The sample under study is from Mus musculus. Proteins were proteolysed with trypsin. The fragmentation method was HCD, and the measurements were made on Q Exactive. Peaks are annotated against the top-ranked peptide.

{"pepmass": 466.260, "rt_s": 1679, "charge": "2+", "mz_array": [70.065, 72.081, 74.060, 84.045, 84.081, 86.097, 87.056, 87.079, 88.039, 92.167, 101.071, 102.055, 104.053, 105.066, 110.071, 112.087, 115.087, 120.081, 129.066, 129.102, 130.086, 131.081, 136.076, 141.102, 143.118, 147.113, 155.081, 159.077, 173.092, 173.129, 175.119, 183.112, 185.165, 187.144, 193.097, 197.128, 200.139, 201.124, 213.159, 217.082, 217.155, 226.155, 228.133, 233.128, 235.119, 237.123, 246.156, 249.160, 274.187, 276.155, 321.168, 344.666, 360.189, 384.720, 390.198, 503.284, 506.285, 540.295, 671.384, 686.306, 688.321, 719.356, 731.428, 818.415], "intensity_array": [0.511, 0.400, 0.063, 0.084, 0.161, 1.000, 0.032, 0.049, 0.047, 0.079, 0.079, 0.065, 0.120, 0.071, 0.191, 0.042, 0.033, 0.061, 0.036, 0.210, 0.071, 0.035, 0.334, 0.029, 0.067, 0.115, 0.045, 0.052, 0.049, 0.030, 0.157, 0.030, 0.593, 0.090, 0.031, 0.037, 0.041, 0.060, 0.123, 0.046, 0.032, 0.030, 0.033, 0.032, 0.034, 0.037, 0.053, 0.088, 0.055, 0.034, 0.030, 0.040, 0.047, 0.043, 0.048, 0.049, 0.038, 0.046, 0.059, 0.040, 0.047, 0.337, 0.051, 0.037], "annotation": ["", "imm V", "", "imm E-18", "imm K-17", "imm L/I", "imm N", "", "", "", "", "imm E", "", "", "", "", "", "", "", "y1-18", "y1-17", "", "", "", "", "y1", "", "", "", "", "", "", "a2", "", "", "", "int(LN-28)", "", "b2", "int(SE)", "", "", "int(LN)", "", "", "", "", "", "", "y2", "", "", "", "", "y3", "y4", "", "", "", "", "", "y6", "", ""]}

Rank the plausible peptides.
#1 LVSELNEK, probability 99%

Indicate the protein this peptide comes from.
Kinectin (Ktn1, Q61595), residues 461 to 468.